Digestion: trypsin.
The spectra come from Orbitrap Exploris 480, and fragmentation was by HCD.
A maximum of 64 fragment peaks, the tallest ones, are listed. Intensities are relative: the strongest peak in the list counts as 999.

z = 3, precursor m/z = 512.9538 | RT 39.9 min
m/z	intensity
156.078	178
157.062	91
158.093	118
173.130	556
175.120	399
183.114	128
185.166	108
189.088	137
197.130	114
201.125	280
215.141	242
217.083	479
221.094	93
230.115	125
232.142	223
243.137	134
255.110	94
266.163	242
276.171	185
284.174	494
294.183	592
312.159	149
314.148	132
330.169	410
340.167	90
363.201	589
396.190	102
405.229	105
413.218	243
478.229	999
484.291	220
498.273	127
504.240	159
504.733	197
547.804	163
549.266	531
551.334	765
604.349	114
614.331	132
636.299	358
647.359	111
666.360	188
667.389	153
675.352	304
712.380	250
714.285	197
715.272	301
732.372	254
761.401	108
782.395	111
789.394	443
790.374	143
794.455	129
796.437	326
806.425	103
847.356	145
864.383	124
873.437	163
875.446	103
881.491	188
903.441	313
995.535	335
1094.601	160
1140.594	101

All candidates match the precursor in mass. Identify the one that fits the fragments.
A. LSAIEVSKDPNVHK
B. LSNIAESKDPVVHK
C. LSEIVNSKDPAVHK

Answer: C
b and y ions that find a matching peak: 3 for A, 3 for B and 14 for C.

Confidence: 99%
Fragment matches: 173.130 is a2; 183.114 is b2-H2O; 201.125 is b2; 266.163 is y2-H2O; 276.171 is y5++; 284.174 is y2; 312.159 is b3-H2O; 330.169 is b3; 405.229 is PAVH internal; 498.273 is y9++; 547.804 is y10++; 551.334 is y5; 604.349 is y11++; 666.360 is y6; 712.380 is y13++; 794.455 is y7; 881.491 is y8; 995.535 is y9; 1094.601 is y10